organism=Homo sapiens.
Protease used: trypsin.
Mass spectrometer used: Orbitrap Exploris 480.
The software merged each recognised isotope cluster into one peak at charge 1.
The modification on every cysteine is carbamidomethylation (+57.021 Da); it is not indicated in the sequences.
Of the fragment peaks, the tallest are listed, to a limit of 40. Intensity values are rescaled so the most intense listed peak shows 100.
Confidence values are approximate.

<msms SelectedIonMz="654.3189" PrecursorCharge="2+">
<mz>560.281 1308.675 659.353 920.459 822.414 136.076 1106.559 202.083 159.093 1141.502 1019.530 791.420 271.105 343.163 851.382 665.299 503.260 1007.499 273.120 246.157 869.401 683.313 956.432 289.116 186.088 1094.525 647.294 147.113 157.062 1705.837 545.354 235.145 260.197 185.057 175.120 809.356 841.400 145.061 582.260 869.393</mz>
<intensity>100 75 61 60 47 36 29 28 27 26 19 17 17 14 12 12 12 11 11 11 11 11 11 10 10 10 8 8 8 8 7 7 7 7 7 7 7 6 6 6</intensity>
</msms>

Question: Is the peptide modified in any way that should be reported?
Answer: None.

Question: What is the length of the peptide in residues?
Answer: 11 amino acid residues.

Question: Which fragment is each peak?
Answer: 147.113 [y1], 159.093 [immonium W], 185.057 [b2-NH3], 202.083 [b2], 260.197 [y2], 271.105 [b3-H2O], 289.116 [b3], 791.420 [y6], 920.459 [y7], 1019.530 [y8], 1106.559 [y9]

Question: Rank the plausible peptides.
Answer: SNSVEMDWVLK (99%)

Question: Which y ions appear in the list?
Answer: y1, y2, y6, y7, y8 and y9.

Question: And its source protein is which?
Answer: Heterogeneous nuclear ribonucleoprotein H2 (HNRNPH2, P55795), residues 88 to 98.